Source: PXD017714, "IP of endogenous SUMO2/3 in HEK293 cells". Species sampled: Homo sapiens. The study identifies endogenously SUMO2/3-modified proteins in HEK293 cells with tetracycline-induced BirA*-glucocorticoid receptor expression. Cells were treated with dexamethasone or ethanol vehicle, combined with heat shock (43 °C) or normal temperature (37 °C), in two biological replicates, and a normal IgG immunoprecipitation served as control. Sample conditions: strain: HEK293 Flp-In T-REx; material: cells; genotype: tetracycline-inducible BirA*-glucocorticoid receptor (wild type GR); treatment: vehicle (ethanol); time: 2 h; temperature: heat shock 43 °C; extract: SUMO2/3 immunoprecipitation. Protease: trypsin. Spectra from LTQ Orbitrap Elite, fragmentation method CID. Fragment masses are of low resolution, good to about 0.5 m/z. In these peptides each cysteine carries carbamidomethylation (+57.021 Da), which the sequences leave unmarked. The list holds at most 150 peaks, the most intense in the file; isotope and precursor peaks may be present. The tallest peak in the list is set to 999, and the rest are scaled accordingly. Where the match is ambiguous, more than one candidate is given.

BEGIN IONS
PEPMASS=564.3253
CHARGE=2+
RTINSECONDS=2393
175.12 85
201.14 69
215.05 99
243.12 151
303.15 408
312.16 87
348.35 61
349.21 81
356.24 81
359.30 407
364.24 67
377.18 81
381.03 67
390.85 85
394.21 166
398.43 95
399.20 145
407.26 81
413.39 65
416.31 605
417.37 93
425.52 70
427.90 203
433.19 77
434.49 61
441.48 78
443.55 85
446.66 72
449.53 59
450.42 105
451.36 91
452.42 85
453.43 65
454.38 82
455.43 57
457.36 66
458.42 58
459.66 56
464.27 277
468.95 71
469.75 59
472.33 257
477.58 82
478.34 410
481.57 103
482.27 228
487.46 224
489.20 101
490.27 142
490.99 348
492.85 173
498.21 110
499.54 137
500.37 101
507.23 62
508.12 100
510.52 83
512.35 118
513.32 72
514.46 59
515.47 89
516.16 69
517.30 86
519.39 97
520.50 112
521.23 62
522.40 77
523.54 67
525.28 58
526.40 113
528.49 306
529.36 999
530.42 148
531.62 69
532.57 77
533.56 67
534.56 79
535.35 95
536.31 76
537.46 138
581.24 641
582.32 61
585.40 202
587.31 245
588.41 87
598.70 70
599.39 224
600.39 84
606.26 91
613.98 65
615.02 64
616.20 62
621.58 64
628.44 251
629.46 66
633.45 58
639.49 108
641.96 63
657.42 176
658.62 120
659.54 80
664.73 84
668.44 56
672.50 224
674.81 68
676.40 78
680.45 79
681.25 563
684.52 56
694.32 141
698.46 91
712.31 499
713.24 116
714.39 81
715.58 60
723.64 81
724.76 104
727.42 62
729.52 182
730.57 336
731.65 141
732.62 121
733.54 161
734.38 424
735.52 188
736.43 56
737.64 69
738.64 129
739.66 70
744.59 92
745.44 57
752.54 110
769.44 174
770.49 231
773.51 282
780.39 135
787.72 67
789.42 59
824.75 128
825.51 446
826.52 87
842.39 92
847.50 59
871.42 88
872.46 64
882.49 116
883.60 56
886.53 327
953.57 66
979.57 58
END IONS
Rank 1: [-17.0265]-QLSSTVLLQR
ID confidence: very strong, 99%
Modifications: cyclisation to pyroglutamate on the N-terminus
Calculated mass: 1126.6346 Da
Matched intensity: 25%
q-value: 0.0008
What each peak is:
ion	m/z
y4	529.36
y3	416.31
b7	712.31
b8	825.51
y2	303.15
y8-17	886.53
y5	628.44
b5-18	482.27
b6	599.39
y6	729.52
y4+i	530.42
b4	399.20
y4-17	512.35
b7+i	713.24
y3+i	417.37
b3	312.16
b8+i	826.52
y1	175.12
b6+i	600.39
b9	953.57
y5+i	629.46